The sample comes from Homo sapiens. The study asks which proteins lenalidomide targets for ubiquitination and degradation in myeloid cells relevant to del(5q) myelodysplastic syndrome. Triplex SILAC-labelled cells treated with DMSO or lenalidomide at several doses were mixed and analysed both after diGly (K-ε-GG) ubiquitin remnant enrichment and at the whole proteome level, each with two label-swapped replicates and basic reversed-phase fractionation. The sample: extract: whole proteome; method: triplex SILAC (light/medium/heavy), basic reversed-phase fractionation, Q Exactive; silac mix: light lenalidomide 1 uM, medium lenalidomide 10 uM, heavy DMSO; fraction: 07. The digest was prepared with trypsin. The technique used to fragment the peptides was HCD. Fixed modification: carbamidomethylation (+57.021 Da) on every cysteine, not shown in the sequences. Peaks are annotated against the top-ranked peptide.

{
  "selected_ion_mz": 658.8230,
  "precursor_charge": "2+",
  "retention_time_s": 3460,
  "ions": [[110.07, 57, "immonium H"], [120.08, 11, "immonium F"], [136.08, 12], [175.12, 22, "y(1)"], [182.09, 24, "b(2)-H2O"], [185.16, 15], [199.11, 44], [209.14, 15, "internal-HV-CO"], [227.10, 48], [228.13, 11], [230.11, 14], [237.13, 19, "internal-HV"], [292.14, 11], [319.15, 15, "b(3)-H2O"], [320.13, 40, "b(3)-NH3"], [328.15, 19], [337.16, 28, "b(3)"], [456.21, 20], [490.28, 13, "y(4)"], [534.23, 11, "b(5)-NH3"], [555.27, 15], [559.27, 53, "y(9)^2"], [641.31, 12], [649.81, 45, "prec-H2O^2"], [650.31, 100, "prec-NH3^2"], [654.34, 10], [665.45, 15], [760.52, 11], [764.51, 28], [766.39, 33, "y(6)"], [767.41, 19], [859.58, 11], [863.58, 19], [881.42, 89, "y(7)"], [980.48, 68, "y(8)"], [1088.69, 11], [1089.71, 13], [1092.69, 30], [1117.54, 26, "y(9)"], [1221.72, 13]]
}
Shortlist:
  QAHVDFEAMLR	almost certain, 99%
Modifications: none; Chemical formula: C57H89N17O17S; Monoisotopic mass: 1315.6343 Da; Precursor error: -2.2 ppm; Matched intensity: 63%; Order not shown by the fragments: Q1-A2, F6-E7, A8-L10